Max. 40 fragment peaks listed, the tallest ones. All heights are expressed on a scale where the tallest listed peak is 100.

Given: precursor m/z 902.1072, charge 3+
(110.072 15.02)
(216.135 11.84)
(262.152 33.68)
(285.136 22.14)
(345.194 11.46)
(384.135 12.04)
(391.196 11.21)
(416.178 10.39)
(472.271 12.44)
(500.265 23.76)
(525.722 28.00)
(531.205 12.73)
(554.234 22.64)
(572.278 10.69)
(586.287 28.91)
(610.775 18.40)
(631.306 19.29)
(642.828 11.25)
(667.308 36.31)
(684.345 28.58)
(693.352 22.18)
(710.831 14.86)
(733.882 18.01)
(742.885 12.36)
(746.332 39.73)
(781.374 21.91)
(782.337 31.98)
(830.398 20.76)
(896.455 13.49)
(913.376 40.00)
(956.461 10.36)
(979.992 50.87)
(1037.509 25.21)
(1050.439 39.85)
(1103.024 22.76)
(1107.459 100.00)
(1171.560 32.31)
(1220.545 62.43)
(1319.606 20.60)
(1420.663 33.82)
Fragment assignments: 262.152 [y2 +SR], 391.196 [y3 +E], 667.308 [y5 +FE], 782.337 [y6 +D], 913.376 [y7 +M], 1050.439 [y8 +H], 525.722 [y8(2+)], 1107.459 [y9 +G], 554.234 [y9(2+)], 1220.545 [y10 +I], 610.775 [y10(2+)], 1319.606 [y11 +V], 1420.663 [y12 +T], 710.831 [y12(2+)], 979.992 [y18(2+)], 1037.509 [y19(2+) +D], 1103.024 [y20(2+) +M], 781.374 [y21(3+) +H], 830.398 [y22(3+) +F], 216.135 [b2 +SK], 500.265 [b4 +FH], 631.306 [b5 +M], 746.332 [b6 +D], 1171.560 [b11], 586.287 [b11(2+)], 642.828 [b12(2+) +I], 693.352 [b13(2+) +T], 742.885 [b14(2+) +V], 345.194 [b3-H2O], 684.345 [b13-H2O(2+)], 733.882 [b14-H2O(2+)], 472.271 [a4], 285.136 [int FH], 384.135 [int HMD], 416.178 [int FHM], 531.205 [int FHMD], 110.072 [imm. H]
Sequence: SKFHMDPLSGAITVIGHMDFEESR (near certain)
Calculated mass: 2703.2785 Da | Intensity explained: 97% | Measured neutral mass: 2703.300 Da | Stretches of unproven order: S1-K2, P7-A11, F20-E21, S23-R24

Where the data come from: The biological source of the sample is Homo sapiens. The digesting enzyme was trypsin. The spectra were recorded with HCD fragmentation.